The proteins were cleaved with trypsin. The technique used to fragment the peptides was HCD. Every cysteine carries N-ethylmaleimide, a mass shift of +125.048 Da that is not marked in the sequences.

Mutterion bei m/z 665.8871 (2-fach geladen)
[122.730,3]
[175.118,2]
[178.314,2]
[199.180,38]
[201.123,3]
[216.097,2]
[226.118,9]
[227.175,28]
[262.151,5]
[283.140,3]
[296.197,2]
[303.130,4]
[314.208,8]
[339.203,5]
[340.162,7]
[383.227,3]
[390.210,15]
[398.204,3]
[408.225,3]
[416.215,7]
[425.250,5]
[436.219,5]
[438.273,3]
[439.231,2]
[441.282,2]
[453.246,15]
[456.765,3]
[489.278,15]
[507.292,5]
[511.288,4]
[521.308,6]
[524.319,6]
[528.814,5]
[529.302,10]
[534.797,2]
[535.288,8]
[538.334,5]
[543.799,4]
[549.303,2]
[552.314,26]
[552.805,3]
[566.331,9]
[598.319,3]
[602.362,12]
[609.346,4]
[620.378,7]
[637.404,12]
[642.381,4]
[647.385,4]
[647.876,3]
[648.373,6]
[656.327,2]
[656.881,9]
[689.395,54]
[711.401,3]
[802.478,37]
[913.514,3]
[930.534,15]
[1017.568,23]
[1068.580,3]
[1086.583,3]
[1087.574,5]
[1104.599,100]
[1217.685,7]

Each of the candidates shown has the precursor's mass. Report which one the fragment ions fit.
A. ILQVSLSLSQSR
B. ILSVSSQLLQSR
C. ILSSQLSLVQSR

Option C, ILSSQLSLVQSR. Matched b and y ion counts: 8 for A, 10 for B and 17 for C.

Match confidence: high, 99%
Peak annotations: y1 = 175.118; y2 = 262.151; y3 = 390.210; y4 = 489.278; y5 = 602.362; y6 = 689.395; y7 = 802.478; y8 = 930.534; y9 = 1017.568; y10 = 1104.599; y10²⁺ = 552.805; y11 = 1217.685; y11²⁺ = 609.346; b2 = 227.175; b3 = 314.208; b5 = 529.302; b6 = 642.381; y8-NH3 = 913.514; y8-H2O²⁺ = 456.765; y10-H2O = 1086.583; y10-NH3 = 1087.574; y10-H2O²⁺ = 543.799; b3-H2O = 296.197; b4-H2O = 383.227; b5-H2O = 511.288; b7-H2O = 711.401; a2 = 199.180; precursor-H2O²⁺ = 656.881; int LS = 201.123; int SQ = 216.097; int SSQ = 303.130; int LSSQ = 416.215